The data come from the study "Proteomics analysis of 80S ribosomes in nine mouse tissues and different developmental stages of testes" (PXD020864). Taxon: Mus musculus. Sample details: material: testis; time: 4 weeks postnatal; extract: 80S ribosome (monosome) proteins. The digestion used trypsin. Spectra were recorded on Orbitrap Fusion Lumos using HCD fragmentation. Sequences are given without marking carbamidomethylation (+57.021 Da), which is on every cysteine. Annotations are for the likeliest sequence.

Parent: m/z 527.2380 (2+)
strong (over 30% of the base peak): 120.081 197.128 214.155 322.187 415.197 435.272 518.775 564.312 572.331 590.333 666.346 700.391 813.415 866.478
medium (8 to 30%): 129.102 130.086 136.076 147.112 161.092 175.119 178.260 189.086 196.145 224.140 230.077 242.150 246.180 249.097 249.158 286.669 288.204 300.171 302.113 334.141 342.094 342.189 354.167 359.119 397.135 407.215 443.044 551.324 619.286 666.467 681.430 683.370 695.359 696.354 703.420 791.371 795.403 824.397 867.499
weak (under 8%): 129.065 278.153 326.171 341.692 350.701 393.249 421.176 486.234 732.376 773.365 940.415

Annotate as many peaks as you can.
175.12: y(1), 288.20: y(2), 564.31: y(4), 695.36: y(5), 824.40: y(6), 230.08: b(2), 359.12: b(3), 342.09: b(3)-NH3, 120.08: imm F

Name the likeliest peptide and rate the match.
DNEMFEIR
Confidence in the match: 98%

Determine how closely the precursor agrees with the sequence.
m/z calculated: 527.2371. Resulting error: +1.7 ppm.

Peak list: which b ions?
b2 and b3.

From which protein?
Neuralized-like protein 4 (Neurl4, Q5NCX5), residues 361 to 368.